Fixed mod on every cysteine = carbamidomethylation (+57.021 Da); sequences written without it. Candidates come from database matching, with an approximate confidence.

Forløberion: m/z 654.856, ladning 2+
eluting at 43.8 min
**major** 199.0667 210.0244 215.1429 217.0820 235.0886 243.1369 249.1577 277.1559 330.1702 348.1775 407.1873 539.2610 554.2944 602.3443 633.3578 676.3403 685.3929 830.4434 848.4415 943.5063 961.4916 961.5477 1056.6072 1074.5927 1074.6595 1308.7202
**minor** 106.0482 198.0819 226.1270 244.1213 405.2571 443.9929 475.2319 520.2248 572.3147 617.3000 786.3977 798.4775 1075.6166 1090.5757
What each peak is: 106.0482 [y1 +S], 235.0886 [y2 +E], 348.1775 [y3 +I], 676.3403 [y6 +NTI], 277.1559 [b2 +IY], 405.2571 [b3 +K], 633.3578 [b5 +DI], 848.4415 [b7 +NT], 961.5477 [b8 +I], 602.3443 [b10^2+ +IE], 217.0820 [y2-18], 330.1702 [y3-18], 830.4434 [b7-18], 943.5063 [b8-18], 1056.6072 [b9-18], 249.1577 [a2]
Suggested sequence: IYKDINTIIES
Match confidence: secure, 99%
Mods: none
Monoisotopic mass: 1307.6973 Da
Bonds covered: 7 of 10
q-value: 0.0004
Precursor neutral mass: 1307.697 Da

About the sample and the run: Proteins were subjected to digestion with trypsin.